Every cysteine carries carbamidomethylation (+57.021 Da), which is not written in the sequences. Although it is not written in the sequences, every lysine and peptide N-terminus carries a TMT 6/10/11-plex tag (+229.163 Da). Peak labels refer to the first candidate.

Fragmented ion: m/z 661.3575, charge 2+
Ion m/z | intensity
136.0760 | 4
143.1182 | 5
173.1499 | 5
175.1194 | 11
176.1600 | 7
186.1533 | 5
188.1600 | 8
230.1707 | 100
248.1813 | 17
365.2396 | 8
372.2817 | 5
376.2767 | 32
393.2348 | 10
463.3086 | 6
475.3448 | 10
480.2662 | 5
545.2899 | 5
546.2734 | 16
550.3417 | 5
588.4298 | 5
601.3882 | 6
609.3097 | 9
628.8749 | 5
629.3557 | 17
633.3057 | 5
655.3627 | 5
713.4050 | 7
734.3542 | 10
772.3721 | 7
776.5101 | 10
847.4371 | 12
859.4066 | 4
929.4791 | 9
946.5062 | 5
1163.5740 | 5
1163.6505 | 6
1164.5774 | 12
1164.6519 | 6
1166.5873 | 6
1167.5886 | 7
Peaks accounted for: y1 +K at 376.2767, y2 +S at 463.3086, y3 +S at 550.3417, y4 +Y at 713.4050, y6 +SE at 929.4791, b1 +Y at 393.2348, b2 +S at 480.2662, b3 +E at 609.3097, b4 +Y at 772.3721, b5 +S at 859.4066, a1 at 365.2396, imm. Y at 136.0760, tag ion at 230.1707
Leading candidate: YSEYSSK
Est. probability: 0.99
Other contenders: none found
Molecular formula: C54[13C]8H94N10[15N]2O19
Precursor error: +2.8 ppm
Explained intensity: 49%
Bonds covered: 6 of 6
Protein: Diacylglycerol kinase gamma (Dgkg, Q91WG7)
Location: 20-26
Observed mass: 1320.700 Da

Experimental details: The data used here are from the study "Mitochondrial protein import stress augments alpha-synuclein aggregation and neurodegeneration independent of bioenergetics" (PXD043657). Taxon: Mus musculus. The sample: material: spinal cord, Triton X-100 insoluble fraction; extract: 0.5% Triton X-100 insoluble fraction. The enzyme used for digestion was trypsin. Instrument: Orbitrap Fusion Lumos.